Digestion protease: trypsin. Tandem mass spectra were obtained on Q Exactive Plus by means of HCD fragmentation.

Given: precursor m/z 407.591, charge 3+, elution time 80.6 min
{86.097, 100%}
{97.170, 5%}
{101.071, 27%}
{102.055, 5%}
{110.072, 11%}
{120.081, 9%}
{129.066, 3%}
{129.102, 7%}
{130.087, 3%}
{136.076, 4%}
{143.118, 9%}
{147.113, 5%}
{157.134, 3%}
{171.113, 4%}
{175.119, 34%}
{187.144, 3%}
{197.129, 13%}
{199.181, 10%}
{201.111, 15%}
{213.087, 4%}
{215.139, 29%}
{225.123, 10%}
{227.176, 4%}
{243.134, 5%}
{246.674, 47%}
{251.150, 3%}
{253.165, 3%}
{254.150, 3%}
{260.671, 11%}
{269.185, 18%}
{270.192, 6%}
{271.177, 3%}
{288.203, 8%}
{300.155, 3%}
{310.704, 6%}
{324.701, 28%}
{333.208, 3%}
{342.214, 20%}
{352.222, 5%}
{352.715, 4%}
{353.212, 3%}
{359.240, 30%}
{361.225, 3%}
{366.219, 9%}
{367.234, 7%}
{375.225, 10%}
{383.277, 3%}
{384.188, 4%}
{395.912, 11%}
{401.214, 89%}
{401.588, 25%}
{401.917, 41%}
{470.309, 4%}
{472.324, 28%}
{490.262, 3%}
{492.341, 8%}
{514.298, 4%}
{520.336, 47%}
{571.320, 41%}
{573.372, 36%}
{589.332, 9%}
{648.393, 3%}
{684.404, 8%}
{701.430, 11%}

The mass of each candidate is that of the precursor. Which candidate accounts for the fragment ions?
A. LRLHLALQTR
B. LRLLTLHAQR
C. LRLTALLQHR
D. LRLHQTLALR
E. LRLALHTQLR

Choice D, LRLHQTLALR. Matched b and y ions: 6 for A, 3 for B, 3 for C, 13 for D and 4 for E.

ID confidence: 0.99
Interpreted peaks:
y1	175.119
y2	288.203
y3	359.240
y4	472.324
y5	573.372
y6	701.430
b2	270.192
b3	383.277
b4	520.336
b4²⁺	260.671
b5	648.393
b5²⁺	324.701
b6²⁺	375.225
y2-NH3	271.177
y3-NH3	342.214
y6-NH3	684.404
b2-NH3	253.165
b6-H2O²⁺	366.219
a4	492.341
prec-H2O³⁺	401.588
prec-NH3³⁺	401.917
internal-TL-CO	187.144
internal-TL-H2O	197.129
internal-TL	215.139
internal-LH	251.150
imm. L/I	86.097
imm. Q	101.071
imm. H	110.072